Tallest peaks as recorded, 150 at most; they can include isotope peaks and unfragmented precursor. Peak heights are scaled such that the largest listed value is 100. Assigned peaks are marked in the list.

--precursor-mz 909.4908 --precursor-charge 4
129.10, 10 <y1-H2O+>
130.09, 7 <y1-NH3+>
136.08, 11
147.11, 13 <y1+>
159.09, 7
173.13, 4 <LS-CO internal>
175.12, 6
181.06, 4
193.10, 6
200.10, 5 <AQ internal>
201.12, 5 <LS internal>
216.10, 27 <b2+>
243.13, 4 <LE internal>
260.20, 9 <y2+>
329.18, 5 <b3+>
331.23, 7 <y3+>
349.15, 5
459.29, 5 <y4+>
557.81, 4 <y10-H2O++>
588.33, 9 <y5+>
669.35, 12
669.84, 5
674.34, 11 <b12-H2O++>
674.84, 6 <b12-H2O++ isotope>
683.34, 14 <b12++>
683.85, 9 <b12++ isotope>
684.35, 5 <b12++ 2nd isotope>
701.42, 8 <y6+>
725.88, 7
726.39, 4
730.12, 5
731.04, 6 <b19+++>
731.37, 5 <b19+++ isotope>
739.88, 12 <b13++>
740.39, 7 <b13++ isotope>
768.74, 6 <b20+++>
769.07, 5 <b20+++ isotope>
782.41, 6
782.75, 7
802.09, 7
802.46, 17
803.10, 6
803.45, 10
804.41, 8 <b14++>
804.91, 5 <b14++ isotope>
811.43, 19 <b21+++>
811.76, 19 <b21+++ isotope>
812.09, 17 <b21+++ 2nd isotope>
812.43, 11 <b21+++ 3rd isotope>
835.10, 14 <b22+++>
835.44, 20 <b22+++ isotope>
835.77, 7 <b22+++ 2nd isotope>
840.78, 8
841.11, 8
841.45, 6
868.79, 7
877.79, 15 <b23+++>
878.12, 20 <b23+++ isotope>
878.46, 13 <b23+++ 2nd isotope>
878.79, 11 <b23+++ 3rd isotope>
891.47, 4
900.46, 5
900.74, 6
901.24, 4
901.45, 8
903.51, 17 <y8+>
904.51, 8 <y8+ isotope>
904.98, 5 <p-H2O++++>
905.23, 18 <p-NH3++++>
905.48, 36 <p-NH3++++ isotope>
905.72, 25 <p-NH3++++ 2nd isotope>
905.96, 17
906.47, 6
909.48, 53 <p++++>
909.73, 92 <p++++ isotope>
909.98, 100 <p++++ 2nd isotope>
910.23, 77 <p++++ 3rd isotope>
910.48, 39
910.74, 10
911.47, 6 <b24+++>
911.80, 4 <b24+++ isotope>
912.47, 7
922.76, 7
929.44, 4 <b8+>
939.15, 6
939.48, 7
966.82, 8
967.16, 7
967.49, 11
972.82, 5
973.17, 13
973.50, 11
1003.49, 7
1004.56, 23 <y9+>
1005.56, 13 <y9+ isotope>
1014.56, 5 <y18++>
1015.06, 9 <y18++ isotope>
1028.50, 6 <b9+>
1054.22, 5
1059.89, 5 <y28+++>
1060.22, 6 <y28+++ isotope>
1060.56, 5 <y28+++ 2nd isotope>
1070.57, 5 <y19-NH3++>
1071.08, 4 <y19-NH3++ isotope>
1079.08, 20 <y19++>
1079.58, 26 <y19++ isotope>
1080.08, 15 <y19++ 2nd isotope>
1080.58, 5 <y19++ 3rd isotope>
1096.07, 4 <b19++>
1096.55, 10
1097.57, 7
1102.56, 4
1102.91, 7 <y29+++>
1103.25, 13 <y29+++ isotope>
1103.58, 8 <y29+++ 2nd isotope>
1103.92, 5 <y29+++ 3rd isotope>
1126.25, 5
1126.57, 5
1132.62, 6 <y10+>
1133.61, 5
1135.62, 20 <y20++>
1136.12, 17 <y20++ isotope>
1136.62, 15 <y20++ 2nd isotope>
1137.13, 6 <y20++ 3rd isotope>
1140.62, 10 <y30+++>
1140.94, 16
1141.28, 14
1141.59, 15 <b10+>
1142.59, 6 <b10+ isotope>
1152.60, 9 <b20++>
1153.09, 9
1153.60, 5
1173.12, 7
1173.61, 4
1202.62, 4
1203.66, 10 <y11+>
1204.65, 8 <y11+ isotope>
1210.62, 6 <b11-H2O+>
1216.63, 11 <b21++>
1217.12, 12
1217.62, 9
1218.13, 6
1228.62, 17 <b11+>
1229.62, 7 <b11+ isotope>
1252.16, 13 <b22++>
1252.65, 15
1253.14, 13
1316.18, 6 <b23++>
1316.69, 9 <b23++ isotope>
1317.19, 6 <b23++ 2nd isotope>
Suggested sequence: SQLEEGREVLSHLQ[Deamidated]AQRVELQAQTTTLEQAIK - confident, 98%
Mods: deamidation on Q14
Calculated monoisotopic mass: 3633.8962 Da
Precursor error: +10.4 ppm
Cleavages seen: 22 of 31
Source protein: Filensin (BFSP1, Q12934)
Location: 223-254
Neutral mass: 3633.934 Da

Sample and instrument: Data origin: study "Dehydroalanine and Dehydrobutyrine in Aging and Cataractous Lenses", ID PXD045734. The sample is from Homo sapiens. Conditions of this sample: material: lens fiber cells; extract: urea-insoluble fraction; lens region: inner nucleus. The digest was prepared with trypsin. Run on Q Exactive, fragmented with HCD.